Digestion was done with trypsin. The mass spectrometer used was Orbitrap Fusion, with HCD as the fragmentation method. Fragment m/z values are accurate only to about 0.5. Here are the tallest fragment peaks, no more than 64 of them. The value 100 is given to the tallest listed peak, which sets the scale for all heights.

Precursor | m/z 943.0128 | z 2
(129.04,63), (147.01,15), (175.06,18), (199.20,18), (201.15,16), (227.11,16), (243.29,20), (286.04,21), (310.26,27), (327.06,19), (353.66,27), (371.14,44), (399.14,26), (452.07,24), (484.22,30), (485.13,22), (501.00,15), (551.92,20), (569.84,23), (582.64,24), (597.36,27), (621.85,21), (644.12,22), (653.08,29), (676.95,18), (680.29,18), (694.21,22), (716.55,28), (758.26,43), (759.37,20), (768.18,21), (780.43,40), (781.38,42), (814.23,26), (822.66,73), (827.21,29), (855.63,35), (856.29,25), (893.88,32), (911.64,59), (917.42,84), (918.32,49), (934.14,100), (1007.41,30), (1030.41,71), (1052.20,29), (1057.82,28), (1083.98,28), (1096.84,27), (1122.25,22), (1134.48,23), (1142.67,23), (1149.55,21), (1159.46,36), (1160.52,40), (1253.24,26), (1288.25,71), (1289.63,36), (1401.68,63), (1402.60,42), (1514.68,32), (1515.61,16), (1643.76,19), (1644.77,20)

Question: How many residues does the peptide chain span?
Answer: It contains 15 residues.

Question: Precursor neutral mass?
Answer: Neutral mass = 2 × (m/z − 1.00728) = 1884.011 Da.

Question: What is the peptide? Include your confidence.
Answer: LKEILEEIHTNLYNR
Confidence in the match: 99%

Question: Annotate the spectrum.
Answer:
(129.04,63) [?], (147.01,15) [?], (175.06,18) [y1], (199.20,18) [?], (201.15,16) [?], (227.11,16) [?], (243.29,20) [?], (286.04,21) [?], (310.26,27) [?], (327.06,19) [?], (353.66,27) [?], (371.14,44) [b3], (399.14,26) [?], (452.07,24) [y3], (484.22,30) [b4], (485.13,22) [?], (501.00,15) [?], (551.92,20) [?], (569.84,23) [?], (582.64,24) [?], (597.36,27) [b5], (621.85,21) [?], (644.12,22) [?], (653.08,29) [?], (676.95,18) [?], (680.29,18) [?], (694.21,22) [?], (716.55,28) [?], (758.26,43) [y12^2], (759.37,20) [?], (768.18,21) [?], (780.43,40) [y6], (781.38,42) [?], (814.23,26) [?], (822.66,73) [y13^2], (827.21,29) [?], (855.63,35) [?], (856.29,25) [?], (893.88,32) [?], (911.64,59) [?], (917.42,84) [y7], (918.32,49) [y7 13C], (934.14,100) [parent-H2O^2], (1007.41,30) [?], (1030.41,71) [y8], (1052.20,29) [?], (1057.82,28) [?], (1083.98,28) [?], (1096.84,27) [?], (1122.25,22) [?], (1134.48,23) [?], (1142.67,23) [?], (1149.55,21) [?], (1159.46,36) [y9], (1160.52,40) [?], (1253.24,26) [?], (1288.25,71) [?], (1289.63,36) [?], (1401.68,63) [y11], (1402.60,42) [y11 13C], (1514.68,32) [y12], (1515.61,16) [y12 13C], (1643.76,19) [y13], (1644.77,20) [y13 13C]

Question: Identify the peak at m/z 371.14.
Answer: The m/z 371.14 peak is b3, meaning the first 3 residues (LKE), charge 1+.

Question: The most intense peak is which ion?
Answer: m/z 934.14 is assigned as parent-H2O^2, that is, the whole peptide after loss of water.

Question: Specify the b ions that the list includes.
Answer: b3, b4 and b5.

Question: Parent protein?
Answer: Bifunctional glutamate/proline--tRNA ligase (eprs1.L, A0A8J1KP01), residues 1670 to 1684; the same sequence is also encoded elsewhere (other genes: 2).